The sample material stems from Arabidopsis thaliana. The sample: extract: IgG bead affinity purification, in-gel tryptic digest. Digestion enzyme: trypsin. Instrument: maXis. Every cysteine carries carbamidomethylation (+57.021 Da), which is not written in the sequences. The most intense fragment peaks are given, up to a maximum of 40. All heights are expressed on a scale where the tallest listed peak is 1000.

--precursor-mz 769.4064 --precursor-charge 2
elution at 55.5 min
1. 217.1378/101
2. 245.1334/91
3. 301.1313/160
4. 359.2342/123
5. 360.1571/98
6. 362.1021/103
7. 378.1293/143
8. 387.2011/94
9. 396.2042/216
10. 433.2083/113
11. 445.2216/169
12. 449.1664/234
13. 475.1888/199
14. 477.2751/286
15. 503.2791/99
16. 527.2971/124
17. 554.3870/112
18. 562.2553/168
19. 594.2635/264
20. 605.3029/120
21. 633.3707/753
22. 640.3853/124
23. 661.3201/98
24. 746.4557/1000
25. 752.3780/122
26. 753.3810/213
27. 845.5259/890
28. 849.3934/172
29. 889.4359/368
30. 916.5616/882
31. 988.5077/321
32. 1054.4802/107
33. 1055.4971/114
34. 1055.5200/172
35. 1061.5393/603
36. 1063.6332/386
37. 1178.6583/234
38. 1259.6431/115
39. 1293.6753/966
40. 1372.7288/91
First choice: LMDDFAVLRPTIF
Estimated probability: 99%
PTMs: none
Chemical formula: C72H112N16O19S
Explained intensity: 68%
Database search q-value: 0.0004
Neutral mass: 1536.798 Da
Assignments: 746.4557: y6, 1293.6753: y11, 845.5259: y7, 916.5616: y8, 633.3707: y5, 1061.5393: b9, 1063.6332: y9, 477.2751: y4, 449.1664: internal DDFA, 1178.6583: y10, 475.1888: b4, 378.1293: internal DDF, 1259.6431: b11, 433.2083: internal DFAV, 362.1021: internal MDD, 217.1378: a2, 360.1571: b3, 245.1334: b2, 1372.7288: b12